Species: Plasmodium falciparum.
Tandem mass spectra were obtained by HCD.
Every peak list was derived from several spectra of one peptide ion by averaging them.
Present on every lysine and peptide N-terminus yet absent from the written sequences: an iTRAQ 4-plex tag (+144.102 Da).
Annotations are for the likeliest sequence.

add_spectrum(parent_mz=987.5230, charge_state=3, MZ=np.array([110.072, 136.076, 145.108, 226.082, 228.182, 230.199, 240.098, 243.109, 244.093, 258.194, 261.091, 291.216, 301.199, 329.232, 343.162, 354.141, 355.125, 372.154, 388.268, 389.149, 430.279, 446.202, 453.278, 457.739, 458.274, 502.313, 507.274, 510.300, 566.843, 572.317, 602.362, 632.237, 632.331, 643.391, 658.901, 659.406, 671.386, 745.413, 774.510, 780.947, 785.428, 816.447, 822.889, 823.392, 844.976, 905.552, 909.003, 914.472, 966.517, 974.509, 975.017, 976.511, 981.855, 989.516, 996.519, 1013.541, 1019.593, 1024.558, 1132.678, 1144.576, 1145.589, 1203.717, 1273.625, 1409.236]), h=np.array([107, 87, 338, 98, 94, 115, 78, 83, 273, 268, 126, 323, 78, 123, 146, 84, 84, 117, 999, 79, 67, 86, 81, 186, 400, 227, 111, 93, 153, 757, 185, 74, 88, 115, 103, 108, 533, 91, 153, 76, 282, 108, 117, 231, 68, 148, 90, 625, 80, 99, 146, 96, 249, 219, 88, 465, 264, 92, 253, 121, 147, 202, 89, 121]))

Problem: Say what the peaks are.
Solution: y1 +K (291.216), y2 +P (388.268), y3 +N (502.313), y4 +K (774.510), y5 +M (905.552), y5^2 (453.278), y6 +N (1019.593), y6^2 (510.300), y7 +L (1132.678), y7^2 (566.843), y8 +A (1203.717), y8^2 (602.362), y9^2 +L (658.901), y13^2 (909.003), y14^2 +M (974.509), y17^2 +NEV (1145.589), b1 +L (258.194), b2 +A (329.232), b3 +E (458.274), b4 +N (572.317), b5 +V (671.386), b6 +N (785.428), b7 +E (914.472), b8 +V (1013.541), b9 +M (1144.576), b10 +E (1273.625), b8-NH3 (996.519), a1 (230.199), a3 (430.279), a5 (643.391), parent-NH3^3 (981.855), internal-EN-H2O (226.082), internal-QN (243.109), internal-EN (244.093), internal-ME (261.091), internal-ENV (343.162), internal-EQN-H2O (354.141), internal-EQN (372.154), internal-MEQ (389.149), internal-NMKN (632.331), cleaved tag (145.108), y9^2 isotope (659.406), y14^2 isotope (975.017)

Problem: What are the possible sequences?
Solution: {"LAENVNEVMEQNELALNMKNPK": 0.99}

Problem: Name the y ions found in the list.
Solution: y1, y2, y3, y4, y5, y6, y7, y8, y9, y13, y14 and y17.

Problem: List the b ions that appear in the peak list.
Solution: b1, b2, b3, b4, b5, b6, b7, b8, b9 and b10.